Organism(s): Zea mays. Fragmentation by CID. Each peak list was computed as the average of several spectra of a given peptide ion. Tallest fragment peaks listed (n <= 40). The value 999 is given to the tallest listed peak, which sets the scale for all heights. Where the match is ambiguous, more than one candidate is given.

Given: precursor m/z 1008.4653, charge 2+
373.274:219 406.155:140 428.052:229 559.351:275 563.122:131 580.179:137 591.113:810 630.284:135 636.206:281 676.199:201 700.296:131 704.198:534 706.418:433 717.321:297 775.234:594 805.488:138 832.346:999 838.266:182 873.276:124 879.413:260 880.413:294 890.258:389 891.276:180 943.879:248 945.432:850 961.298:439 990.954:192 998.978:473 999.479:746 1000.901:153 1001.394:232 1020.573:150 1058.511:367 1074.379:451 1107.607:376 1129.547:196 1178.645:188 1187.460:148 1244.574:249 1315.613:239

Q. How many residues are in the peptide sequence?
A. 17 residues in total.

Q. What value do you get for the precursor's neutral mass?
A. A neutral mass of 2014.916 Da follows from (m/z − 1.00728) × 2.

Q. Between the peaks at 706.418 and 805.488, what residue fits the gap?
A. The interval measures 99.070 and matches valine (V), residue mass 99.068.

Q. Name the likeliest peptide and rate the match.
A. EEFDDN[Deamidated]SASSQVFWLLK, probability 99%

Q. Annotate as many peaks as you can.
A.
ion	m/z
y(3) +LLK	373.274
y(4) +W	559.351
y(5) +F	706.418
y(6) +V	805.488
y(8) +SQ	1020.573
y(9) +S	1107.607
y(10) +A	1178.645
y(15)^2+	879.413
b(3) +EEF	406.155
b(5) +DD	636.206
b(7) +N[Deamidated]S	838.266
b(8)-H2O	891.276